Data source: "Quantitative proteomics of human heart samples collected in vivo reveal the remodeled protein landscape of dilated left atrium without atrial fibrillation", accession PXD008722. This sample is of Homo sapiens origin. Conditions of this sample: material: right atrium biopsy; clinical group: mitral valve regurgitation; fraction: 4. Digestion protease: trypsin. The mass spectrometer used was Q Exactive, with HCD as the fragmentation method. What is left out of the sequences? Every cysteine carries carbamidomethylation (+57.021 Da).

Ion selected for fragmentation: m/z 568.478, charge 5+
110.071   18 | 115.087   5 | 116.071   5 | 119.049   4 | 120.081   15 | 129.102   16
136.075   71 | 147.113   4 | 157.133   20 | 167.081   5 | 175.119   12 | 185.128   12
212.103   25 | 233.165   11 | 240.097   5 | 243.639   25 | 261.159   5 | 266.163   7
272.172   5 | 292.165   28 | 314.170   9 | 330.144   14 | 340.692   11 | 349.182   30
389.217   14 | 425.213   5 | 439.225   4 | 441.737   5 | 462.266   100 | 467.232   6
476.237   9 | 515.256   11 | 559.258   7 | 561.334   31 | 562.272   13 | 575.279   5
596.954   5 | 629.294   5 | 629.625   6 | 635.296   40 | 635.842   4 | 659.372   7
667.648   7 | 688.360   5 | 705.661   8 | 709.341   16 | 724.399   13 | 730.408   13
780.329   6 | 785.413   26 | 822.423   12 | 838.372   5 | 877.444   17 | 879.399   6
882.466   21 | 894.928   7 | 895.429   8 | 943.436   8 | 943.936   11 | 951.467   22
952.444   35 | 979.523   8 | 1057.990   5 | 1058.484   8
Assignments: 175.12 is y1 +R, 349.18 is y3 +SS, 462.27 is y4 +L, 561.33 is y5 +V, 724.40 is y6 +Y, 266.16 is b2 +HK, 559.26 is b15+++, 894.93 is b16++ +L, 596.95 is b16+++, 952.44 is b17++ +D, 635.30 is b17+++, 667.65 is b18+++ +P, 1057.99 is b19++ +N, 705.66 is b19+++, 943.44 is b17-H2O++, 943.94 is b17-NH3++, 212.10 is internal-PN, 110.07 is imm. H, 136.08 is imm. Y, 895.43 is b16++ M+1, 1058.48 is b19++ M+1
Candidate sequences:
- HKTDLN(deam)HENLKGGDDLDPNYVLSSR: tentative, 40%
- HKTDLNHEN(deam)LKGGDDLDPNYVLSSR: tentative, 40%
- something unlisted: doubtful, 20%
Positional isomers that this scan does not fully resolve.